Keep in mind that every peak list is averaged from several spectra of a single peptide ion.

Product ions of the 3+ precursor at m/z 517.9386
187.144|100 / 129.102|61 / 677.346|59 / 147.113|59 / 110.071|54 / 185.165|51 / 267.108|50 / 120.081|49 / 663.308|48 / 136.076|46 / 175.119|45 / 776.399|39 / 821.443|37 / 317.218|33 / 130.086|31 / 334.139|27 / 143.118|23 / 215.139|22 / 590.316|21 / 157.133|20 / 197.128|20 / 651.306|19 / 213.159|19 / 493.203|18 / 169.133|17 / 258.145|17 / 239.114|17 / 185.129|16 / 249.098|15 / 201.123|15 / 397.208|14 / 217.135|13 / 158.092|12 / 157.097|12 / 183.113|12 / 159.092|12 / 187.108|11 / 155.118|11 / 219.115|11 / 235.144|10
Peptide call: HEPELGLVSGTDGLK (99%)
Elemental formula: C67H110N18O24
Theoretical neutral mass: 1550.7940 Da
Order not fixed by the main ion series: H1-E2, P3-E4, L5-G6, G10-D12, G13-L14
Ions assigned: y1-H2O 129.102, y7 677.346, y1 147.113, immonium H 110.071, b2 267.108, b6 663.308, b7 776.399, y3 317.218, y1-NH3 130.086, y6 590.316, b4 493.203, y5-H2O²⁺ 258.145, a2 239.114, b2-H2O 249.098, internal PELG 397.208

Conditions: Sample species: Escherichia coli. The method of fragmentation was HCD.